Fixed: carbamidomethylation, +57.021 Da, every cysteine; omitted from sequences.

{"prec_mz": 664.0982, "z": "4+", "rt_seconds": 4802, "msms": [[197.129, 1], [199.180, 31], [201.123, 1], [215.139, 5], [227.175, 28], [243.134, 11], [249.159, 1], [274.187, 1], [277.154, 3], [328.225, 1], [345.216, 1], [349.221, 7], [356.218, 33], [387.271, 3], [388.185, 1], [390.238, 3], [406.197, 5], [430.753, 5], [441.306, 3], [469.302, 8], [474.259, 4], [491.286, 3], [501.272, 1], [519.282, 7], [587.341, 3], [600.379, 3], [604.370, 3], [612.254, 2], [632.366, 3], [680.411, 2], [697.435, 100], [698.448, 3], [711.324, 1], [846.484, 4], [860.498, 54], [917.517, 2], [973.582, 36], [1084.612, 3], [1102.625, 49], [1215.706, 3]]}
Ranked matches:
- TVDPM[Oxidation]TLKEWYDIKAPSIFQVR	low, 60%
Assigned peaks: 201.123 [b2]; 274.187 [y2]; 846.484 [y7]; 917.517 [y8]
Looks chimeric with: LLELYPNVLVR [z=2] - 227.175 [b2]; 356.218 [b3]; 387.271 [y3]; 469.302 [b4]; 600.379 [y5]; 632.366 [b5]; 697.435 [y6]; 860.498 [y7]; 973.582 [y8]; 1102.625 [y9]; 1215.706 [y10]

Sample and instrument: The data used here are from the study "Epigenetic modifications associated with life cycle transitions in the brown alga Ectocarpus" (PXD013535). The sample material stems from Ectocarpus siliculosus. The sample: strain: Ec32; material: histones from isolated nuclei; extract: acid-extracted histones, SDS-PAGE gel band, protease digest. Protein digestion was performed with trypsin. The spectra come from Q Exactive HF-X, and fragmentation was by HCD.